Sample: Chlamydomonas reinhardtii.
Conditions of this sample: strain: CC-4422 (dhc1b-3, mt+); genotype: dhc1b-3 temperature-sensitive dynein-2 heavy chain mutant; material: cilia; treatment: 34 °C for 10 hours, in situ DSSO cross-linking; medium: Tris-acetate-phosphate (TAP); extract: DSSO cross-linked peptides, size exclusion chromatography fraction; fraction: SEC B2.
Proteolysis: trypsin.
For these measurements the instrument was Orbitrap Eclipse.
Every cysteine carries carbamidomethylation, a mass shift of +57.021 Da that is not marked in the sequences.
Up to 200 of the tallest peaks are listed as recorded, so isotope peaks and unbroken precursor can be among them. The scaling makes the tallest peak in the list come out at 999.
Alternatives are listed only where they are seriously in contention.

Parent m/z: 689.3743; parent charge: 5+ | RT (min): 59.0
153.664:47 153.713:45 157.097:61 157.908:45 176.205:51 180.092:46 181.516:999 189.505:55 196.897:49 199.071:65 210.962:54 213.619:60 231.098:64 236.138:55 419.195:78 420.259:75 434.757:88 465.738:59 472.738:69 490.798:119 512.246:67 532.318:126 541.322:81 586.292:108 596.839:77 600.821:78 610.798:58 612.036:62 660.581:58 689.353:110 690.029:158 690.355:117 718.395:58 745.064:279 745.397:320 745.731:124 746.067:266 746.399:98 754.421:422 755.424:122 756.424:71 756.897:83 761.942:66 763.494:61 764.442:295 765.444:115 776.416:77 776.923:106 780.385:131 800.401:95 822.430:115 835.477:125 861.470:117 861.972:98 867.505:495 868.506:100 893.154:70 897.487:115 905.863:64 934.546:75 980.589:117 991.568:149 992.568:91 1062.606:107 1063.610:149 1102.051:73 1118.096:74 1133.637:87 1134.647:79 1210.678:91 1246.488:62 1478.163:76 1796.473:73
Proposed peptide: RGLGALGELLTEPSQQAAVM[Oxidation]SALAAGVAPLELHR 90%
Modifications: oxidation on M20 | Elemental formula: C149H252N44O47S | Error: -1.5 ppm | Measured neutral mass: 3441.835 Da | Order taken from the database: R1-E8, P13-A17, A18-V19, M20-L23, P29-R34
Fragment matches: 867.505 b9+, 754.421 b8+, 745.397 y22+++ isotope, 764.442 y6+, 745.064 y22+++, 746.067 y22+++ 3rd isotope, 991.568 y9+, 532.318 b11-H2O++, 835.477 y7+, 745.731 y22+++ 2nd isotope, 755.424 b8+ isotope, 490.798 b10++, 980.589 b10+, 861.470 b17++, 765.444 y6+ isotope, 1062.606 y10+, 776.923 y15++ isotope, 868.506 b9+ isotope, 861.972 b17++ isotope, 992.568 y9+ isotope, 1210.678 b12+, 1133.637 y11+, 541.322 b11++, 1134.647 y11+ isotope, 419.195 internal M[Oxidation]SAL, 596.839 b12-H2O++, 776.416 y15++, 934.546 y8+, 756.424 b8+ 2nd isotope, 512.246 internal PSQQA, 231.098 internal TE, 157.097 internal GV